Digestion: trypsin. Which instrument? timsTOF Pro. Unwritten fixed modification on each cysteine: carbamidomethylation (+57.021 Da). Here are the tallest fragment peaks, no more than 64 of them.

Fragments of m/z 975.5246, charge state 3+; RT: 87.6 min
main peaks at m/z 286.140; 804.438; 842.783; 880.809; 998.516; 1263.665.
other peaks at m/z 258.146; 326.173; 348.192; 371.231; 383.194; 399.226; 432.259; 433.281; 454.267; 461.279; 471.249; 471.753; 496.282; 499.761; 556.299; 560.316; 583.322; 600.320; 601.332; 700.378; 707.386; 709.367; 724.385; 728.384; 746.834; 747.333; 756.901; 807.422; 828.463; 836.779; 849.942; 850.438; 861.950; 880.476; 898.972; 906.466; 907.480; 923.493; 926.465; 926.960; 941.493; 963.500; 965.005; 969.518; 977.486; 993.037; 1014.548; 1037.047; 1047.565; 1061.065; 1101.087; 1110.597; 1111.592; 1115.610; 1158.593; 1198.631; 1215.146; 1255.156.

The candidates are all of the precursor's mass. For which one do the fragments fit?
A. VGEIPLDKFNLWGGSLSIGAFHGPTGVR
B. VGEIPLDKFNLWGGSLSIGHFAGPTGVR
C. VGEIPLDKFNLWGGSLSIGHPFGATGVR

Best fit: C
Ion matches (b and y): 24 for A, 26 for B and 28 for C.

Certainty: 0.99
Matched peaks: a3 258.146 | b3 286.140 | internal PLD 326.173 | a4 371.231 | b4 399.226 | y4 432.259 | internal PLDK 454.267 | y9^2 471.249 | b5 496.282 | y10^2 499.761 | y11^2 556.299 | y6 560.316 | internal PLDKF 601.332 | y7 707.386 | b7 724.385 | y15^2 728.384 | y16^2 756.901 | y8 804.438 | b15^2 807.422 | y17^2 849.942 | y17^2 13C 850.438 | y25^3 880.476 | y25^3 13C 880.809 | b17-NH3^2 898.972 | y18^2 906.466 | b17^2 907.480 | y9-H2O 923.493 | y9 941.493 | y19^2 963.500 | parent-H2O^3 969.518 | y10 998.516 | y20^2 1037.047 | b20^2 1061.065 | y21^2 1101.087 | y11 1111.592 | y22^2 1158.593 | y12 1198.631 | y23^2 1215.146 | y24-NH3^2 1255.156 | y24^2 1263.665